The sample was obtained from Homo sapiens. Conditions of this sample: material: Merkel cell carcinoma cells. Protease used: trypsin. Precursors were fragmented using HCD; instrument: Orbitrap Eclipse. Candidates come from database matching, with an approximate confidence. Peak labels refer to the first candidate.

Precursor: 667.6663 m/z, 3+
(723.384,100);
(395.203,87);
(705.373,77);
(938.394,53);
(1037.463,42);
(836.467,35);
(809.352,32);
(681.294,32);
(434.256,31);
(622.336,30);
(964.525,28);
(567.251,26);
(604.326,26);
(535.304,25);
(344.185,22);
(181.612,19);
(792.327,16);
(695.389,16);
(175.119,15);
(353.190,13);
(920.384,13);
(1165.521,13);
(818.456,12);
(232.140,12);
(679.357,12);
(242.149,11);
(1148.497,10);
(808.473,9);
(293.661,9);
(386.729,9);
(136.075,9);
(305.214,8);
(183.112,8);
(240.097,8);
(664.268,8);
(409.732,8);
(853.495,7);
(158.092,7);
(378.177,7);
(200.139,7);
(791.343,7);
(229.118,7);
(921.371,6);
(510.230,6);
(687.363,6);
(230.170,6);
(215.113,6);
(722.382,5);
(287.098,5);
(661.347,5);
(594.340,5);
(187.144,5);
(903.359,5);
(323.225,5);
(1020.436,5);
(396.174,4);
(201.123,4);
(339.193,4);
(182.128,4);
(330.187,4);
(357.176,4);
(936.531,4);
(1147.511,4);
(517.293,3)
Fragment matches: y1 at 175.12, y2 at 232.14, y3 at 395.20, y4 at 510.23, y5 at 567.25, y6 at 681.29, y7 at 809.35, y8 at 938.39, y9 at 1037.46, y10 at 1165.52, b1 at 434.26, b2 at 535.30, b3 at 622.34, b4 at 723.38, b5 at 836.47, b6 at 964.53, y1-NH3 at 158.09, y2-NH3 at 215.11, y3-NH3 at 378.18, y6-NH3 at 664.27, y7-H2O at 791.34, y7-NH3 at 792.33, y7-H2O++ at 396.17, y8-H2O at 920.38, y8-NH3 at 921.37, y9-NH3 at 1020.44, y10-H2O at 1147.51, y10-NH3 at 1148.50, b2-H2O at 517.29, b3-H2O at 604.33, b4-H2O at 705.37, b5-H2O at 818.46, a3 at 594.34, a4 at 695.39, a5 at 808.47, a6 at 936.53, VE-CO internal at 201.12, VE internal at 229.12, LQ internal at 242.15, NGD internal at 287.10, QVE internal at 357.18, imm Y at 136.08, cleaved tag at 305.21
Rank 1: [+304.2071]-ETSTLQVEQNGDYGR (0.99)
Formula: C77[13C]7H134N22[15N]2O32
Calculated mass: 1999.9772 Da
Intensity explained: 83%
Bonds covered: 14 of 14
Protein: La-related protein 4 (LARP4, Q71RC2)
Location: 429-443
Neutral mass: 1999.977 Da